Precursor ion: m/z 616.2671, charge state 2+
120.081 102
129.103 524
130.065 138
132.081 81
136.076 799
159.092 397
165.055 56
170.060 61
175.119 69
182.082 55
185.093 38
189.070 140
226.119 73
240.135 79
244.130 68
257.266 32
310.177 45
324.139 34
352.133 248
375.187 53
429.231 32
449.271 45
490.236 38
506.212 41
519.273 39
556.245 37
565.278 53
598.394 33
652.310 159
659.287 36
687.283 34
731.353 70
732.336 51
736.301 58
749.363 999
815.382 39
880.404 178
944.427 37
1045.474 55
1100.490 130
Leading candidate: MGYMPSASMTR (confidence 99%)
Mods: none
Chemical formula: C50H82N14O16S3
Theoretical neutral mass: 1230.5195 Da
Intensity explained: 57%
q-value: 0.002
Source protein: Protein NDRG1 (NDRG1, Q92597)
Location: 312-322
Species: Homo sapiens
Neutral mass: 1230.520 Da
Peak annotations:
| m/z | ion |
|---|---|
| 749.363 | y7 |
| 136.076 | immonium Y |
| 352.133 | b3 |
| 880.404 | y8 |
| 652.310 | y6 |
| 189.070 | b2 |
| 1100.490 | y10 |
| 731.353 | y7-18 |
| 175.119 | y1 |
| 375.187 | y7^2 |
| 565.278 | y5 |
| 732.336 | y7-17 |
| 185.093 | internal-PS |
| 324.139 | a3 |

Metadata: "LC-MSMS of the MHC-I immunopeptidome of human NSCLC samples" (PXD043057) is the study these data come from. The sample was taken from Homo sapiens. The sample: material: lung tumor tissue; clinical group: non-small cell lung carcinoma; extract: MHC class I immunoprecipitation (W6/32), eluted peptides. Enzyme: none (no digestion step). Instrument of acquisition: orbitrap.